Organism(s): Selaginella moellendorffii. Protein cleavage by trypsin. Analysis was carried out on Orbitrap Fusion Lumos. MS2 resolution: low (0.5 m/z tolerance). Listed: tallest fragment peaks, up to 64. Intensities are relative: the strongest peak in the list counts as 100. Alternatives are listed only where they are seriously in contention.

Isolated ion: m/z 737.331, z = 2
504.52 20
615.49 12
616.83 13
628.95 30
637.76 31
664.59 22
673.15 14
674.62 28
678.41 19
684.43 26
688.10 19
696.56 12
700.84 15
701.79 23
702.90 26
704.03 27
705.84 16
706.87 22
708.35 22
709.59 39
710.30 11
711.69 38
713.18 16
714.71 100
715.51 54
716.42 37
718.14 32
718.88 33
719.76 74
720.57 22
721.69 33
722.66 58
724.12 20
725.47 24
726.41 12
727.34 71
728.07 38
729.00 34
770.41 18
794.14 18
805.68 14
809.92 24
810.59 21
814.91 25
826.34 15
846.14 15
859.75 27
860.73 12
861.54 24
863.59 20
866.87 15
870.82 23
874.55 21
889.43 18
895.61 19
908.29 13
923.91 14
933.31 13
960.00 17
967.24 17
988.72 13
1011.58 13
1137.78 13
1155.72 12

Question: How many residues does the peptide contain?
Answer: Length: 18 residues.

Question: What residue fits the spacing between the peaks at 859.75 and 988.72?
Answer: The observed gap, 128.97, agrees with the residue mass of glutamate (E), 129.04.

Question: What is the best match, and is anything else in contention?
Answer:
* AEGGGGGEGGAGLGQDGK (almost certain)

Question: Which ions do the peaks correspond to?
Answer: 504.52 = y5, 674.62 = y7, 859.75 = y10, 988.72 = y11, 637.76 = y16^2, 615.49 = b8, 1155.72 = b15, 1137.78 = b15-18, 860.73 = y10 M+1

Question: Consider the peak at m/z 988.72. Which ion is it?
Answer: For m/z 988.72, the assignment is y11: the last 11 residues (EGGAGLGQDGK), charge 1+.

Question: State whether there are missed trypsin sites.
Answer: Missed cleavages: none.

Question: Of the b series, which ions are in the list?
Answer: b8 and b15.